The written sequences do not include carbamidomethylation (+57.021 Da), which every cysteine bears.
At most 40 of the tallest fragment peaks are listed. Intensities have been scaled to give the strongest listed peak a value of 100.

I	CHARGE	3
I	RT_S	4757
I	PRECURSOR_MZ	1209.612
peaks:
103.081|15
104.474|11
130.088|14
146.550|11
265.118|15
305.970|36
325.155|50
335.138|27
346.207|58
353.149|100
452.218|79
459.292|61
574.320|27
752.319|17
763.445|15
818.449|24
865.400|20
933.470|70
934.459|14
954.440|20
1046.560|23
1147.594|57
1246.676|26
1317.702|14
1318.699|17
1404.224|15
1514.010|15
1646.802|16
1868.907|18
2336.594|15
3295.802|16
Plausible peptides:
  (+42.01)-YFVSSGSIAVNADSSVQLLAEEAVTLDMLDLGAAK (confidence 40%)
Neutral mass: 3625.814 Da
Peaks accounted for: 346.207: y4, 459.292: y5, 574.320: y6, 818.449: y8, 933.470: y9, 1046.560: y10, 1147.594: y11, 1246.676: y12, 1317.702: y13, 1646.802: y16, 353.149: b2, 452.218: b3, 954.440: b9, 130.088: y1-NH3, 335.138: b2-H2O, 752.319: b7-H2O, 865.400: b8-H2O, 325.155: a2, 1318.699: y13 13C

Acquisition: The sample comes from Homo sapiens. Sample conditions: run type: fraction series; material: kidney cortex biopsy, pooled; fraction: gel slice 22. Cleavage enzyme: trypsin. The instrument used was Q Exactive HF.